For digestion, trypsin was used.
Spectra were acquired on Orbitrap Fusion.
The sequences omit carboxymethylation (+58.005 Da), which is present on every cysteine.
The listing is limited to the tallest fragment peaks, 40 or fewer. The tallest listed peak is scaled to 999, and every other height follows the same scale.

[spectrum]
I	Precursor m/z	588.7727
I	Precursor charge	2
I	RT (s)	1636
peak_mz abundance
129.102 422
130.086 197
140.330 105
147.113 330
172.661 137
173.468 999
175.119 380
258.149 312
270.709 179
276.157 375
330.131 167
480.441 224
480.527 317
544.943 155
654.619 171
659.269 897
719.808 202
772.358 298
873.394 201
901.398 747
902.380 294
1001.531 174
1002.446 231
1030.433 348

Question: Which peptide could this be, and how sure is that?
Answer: {"REEEDIEEK": 0.95}

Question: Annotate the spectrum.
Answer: 129.10 [y1-H2O], 130.09 [y1-NH3], 147.11 [y1], 258.15 [y2-H2O], 276.16 [y2], 330.13 [b5 2+], 659.27 [b5], 772.36 [b6], 873.39 [y7-H2O], 901.40 [b7], 1002.45 [y8-H2O], 1030.43 [b8]